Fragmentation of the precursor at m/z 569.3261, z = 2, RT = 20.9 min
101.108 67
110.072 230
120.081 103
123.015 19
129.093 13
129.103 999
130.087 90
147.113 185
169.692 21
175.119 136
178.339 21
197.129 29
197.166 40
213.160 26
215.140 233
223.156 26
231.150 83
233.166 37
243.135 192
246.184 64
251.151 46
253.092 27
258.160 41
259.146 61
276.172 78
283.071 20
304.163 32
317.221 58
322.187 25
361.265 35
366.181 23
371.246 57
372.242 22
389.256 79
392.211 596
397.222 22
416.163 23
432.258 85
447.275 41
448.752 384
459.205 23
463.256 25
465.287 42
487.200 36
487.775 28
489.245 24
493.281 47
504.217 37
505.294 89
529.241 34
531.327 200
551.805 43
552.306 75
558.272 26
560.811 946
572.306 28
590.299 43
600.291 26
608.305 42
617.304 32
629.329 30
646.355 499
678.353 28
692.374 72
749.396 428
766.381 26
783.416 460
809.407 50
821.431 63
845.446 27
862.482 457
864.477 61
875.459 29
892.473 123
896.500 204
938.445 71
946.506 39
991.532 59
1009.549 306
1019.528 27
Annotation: y1 +K (147.11), y2 +V (246.18), y3 +A (317.22), y7 (692.37), y8 +G (749.40), y9 +I (862.48), y10 +F (1009.55), b2 +KF (276.17), b3 +I (389.26), b8 (821.43), b9 +A (892.47), b10 +V (991.53), y1-H2O (129.10), y1-NH3 (130.09), y9-NH3 (845.45), b2-H2O (258.16), b2-NH3 (259.15), b3-H2O (371.25), a1 (101.11), a3 (361.27), a9 (864.48), precursor-NH3++ (560.81), F immonium (120.08)
Likeliest peptide: KFIGGNGFAVK
Reliability: 80%
Alternatives: KFLGGNGFAVK (prob. 15%)
I/L variants: identical fragment masses.
Measured neutral mass: 1136.638 Da

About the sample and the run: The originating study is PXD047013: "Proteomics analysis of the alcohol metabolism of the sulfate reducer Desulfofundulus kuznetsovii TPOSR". Organism of origin: Desulfofundulus sp. TPOSR. Recorded for this sample: strain: TPOSR (DSM 110707); genome: GCF_011393055.1; material: cells; treatment: lactate (20 mM) as electron donor; time: mid-exponential phase. For digestion, trypsin was used. Tandem mass spectra were obtained on Orbitrap Exploris 480 by means of HCD fragmentation.